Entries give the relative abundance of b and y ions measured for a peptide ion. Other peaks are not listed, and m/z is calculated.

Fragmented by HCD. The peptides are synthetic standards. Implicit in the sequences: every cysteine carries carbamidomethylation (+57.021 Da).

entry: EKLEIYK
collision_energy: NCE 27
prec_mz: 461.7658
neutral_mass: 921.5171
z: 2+
mz: [147.113, 258.145, 310.176, 371.229, 397.245, 423.260, 500.271, 552.303, 613.356, 665.387, 776.419, 793.482]
intensity: [37, 3, 46, 7, 26, 28, 3, 41, 4, 100, 6, 4]
assignment: ["y1", "b2", "y2", "b3", "y6^2", "y3", "b4", "y4", "b5", "y5", "b6", "y6"]

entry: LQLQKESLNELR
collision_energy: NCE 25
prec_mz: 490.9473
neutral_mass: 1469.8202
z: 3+
mz: [175.119, 242.150, 288.203, 355.234, 370.719, 414.235, 417.246, 483.293, 494.775, 531.289, 558.804, 615.346, 644.373, 679.375, 731.405, 827.462, 860.447, 988.542]
intensity: [2, 41, 9, 3, 2, 2, 5, 1, 17, 20, 10, 100, 5, 21, 11, 3, 12, 11]
assignment: ["y1", "b2", "y2", "b3", "b6^2", "b7^2", "y3", "b4", "y8^2", "y4", "y9^2", "y10^2", "y5", "y11^2", "y6", "b7", "y7", "y8"]

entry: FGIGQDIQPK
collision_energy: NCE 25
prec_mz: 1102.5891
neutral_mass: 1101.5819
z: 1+
mz: [147.113, 244.166, 318.181, 372.224, 485.308, 503.261, 600.335, 618.288, 731.372, 785.415, 859.431, 898.499, 955.521, 956.484]
intensity: [1, 22, 2, 35, 50, 12, 11, 24, 32, 22, 100, 11, 7, 3]
assignment: ["y1", "y2", "b3", "y3", "y4", "b5", "y5", "b6", "b7", "y7", "b8", "y8", "y9", "b9"]

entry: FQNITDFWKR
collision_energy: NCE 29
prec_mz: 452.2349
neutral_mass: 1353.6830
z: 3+
mz: [175.119, 276.134, 303.214, 318.684, 376.198, 390.177, 426.722, 483.264, 489.293, 503.261, 540.285, 604.309, 636.362, 751.389, 852.436, 965.520]
intensity: [24, 27, 18, 18, 10, 8, 33, 16, 30, 2, 24, 6, 40, 38, 100, 9]
assignment: ["y1", "b2", "y2", "y4^2", "y5^2", "b3", "y6^2", "y7^2", "y3", "b4", "y8^2", "b5", "y4", "y5", "y6", "y7"]

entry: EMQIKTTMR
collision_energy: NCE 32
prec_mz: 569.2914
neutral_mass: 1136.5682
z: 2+
mz: [175.119, 261.090, 306.159, 318.679, 389.149, 407.207, 439.250, 502.233, 504.770, 508.255, 636.350, 749.434, 877.492, 1008.533]
intensity: [29, 9, 6, 4, 31, 16, 12, 2, 28, 68, 100, 61, 34, 1]
assignment: ["y1", "b2", "y2", "y5^2", "b3", "y3", "y7^2", "b4", "y8^2", "y4", "y5", "y6", "y7", "y8"]

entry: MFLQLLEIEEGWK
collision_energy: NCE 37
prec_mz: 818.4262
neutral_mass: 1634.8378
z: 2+
mz: [147.113, 279.116, 333.192, 390.214, 392.200, 519.256, 520.259, 633.343, 648.299, 761.383, 890.425, 1003.509, 1116.594, 1117.596, 1244.652, 1357.736]
intensity: [16, 100, 17, 46, 32, 37, 11, 4, 31, 31, 32, 46, 33, 6, 10, 6]
assignment: ["y1", "b2", "y2", "y3", "b3", "y4", "b4", "b5", "y5", "y6", "y7", "y8", "y9", "b9", "y10", "y11"]

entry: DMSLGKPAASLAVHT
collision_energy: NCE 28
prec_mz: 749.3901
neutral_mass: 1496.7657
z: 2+
mz: [247.075, 257.124, 334.107, 356.193, 427.230, 433.740, 447.191, 497.788, 504.212, 526.298, 536.279, 540.314, 571.797, 582.840, 626.356, 627.346, 632.307, 689.861, 691.877, 698.383, 729.360, 769.420, 800.397, 866.473, 871.434, 958.466, 994.568, 1051.589, 1071.550, 1142.587, 1164.674, 1241.656, 1251.706]
intensity: [13, 78, 41, 11, 7, 4, 7, 5, 15, 6, 4, 3, 9, 8, 15, 5, 8, 42, 14, 4, 2, 3, 3, 100, 4, 4, 5, 20, 5, 15, 3, 37, 3]
assignment: ["b2", "y2", "b3", "y3", "y4", "y9^2", "b4", "y10^2", "b5", "y11^2", "b11^2", "y5", "b12^2", "y12^2", "y13^2", "y6", "b6", "b14^2", "y14^2", "y7", "b7", "y8", "b8", "y9", "b9", "b10", "y10", "y11", "b11", "b12", "y12", "b13", "y13"]